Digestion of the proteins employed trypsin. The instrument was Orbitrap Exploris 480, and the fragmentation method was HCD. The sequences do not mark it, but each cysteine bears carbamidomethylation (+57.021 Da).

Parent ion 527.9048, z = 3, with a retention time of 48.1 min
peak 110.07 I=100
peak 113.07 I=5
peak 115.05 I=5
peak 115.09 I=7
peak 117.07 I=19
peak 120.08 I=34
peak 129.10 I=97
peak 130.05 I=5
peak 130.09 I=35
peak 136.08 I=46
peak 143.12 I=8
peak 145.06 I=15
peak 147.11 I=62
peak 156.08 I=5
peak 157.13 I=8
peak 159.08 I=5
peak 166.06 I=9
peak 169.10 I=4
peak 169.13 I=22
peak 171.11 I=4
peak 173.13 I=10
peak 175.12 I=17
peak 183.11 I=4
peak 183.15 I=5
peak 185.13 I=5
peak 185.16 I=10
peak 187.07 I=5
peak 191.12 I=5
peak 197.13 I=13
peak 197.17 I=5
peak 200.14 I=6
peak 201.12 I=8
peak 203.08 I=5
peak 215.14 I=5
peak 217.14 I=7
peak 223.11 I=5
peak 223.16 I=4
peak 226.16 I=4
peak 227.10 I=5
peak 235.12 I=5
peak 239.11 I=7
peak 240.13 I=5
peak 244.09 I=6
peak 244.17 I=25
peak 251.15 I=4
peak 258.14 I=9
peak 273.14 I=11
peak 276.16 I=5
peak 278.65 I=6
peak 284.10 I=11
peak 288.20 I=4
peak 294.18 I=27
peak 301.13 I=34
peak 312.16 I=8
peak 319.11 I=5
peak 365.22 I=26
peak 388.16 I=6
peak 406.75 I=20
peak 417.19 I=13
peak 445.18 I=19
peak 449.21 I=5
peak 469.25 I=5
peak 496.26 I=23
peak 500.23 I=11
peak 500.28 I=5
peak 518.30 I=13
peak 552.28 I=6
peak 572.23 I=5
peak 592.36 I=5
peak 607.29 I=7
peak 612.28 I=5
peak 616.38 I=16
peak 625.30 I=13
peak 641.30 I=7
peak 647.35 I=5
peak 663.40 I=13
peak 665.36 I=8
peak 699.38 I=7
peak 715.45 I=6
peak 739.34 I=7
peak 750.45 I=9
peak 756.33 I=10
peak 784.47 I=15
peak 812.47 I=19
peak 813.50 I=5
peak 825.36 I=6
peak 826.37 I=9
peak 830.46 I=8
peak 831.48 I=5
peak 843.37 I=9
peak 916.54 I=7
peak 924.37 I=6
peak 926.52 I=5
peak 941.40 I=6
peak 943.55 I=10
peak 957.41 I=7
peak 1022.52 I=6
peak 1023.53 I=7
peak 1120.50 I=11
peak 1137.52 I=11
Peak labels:
* 110.07 = H immonium
* 117.07 = a2+
* 120.08 = F immonium
* 129.10 = y1-H2O+
* 130.09 = y1-NH3+
* 136.08 = Y immonium
* 145.06 = b2+
* 147.11 = y1+
* 169.13 = internal PV-CO
* 183.11 = y3++
* 197.13 = internal PV
* 203.08 = internal MA
* 235.12 = internal HP
* 244.09 = internal NE
* 273.14 = internal YH-CO
* 294.18 = y2+
* 301.13 = internal YH
* 312.16 = internal PVD
* 365.22 = y3+
* 388.16 = internal SYH
* 417.19 = a4+
* 445.18 = b4+
* 449.21 = internal HPVD
* 496.26 = y4+
* 607.29 = y5-H2O+
* 625.30 = y5+
* 641.30 = b6+
* 739.34 = y6+
* 756.33 = b7+
* 825.36 = b8-H2O+
* 843.37 = b8+
* 924.37 = y8-NH3+
* 941.40 = y8+
* 957.41 = b9+
* 1120.50 = y10-NH3+
* 1137.52 = y10+
Leading candidate: GSYHPVDSNEMAFK
Conf.: 99%
Mods: none | Calculated mass: 1580.6929 Da | Error: -0.2 ppm | Explained intensity: 60%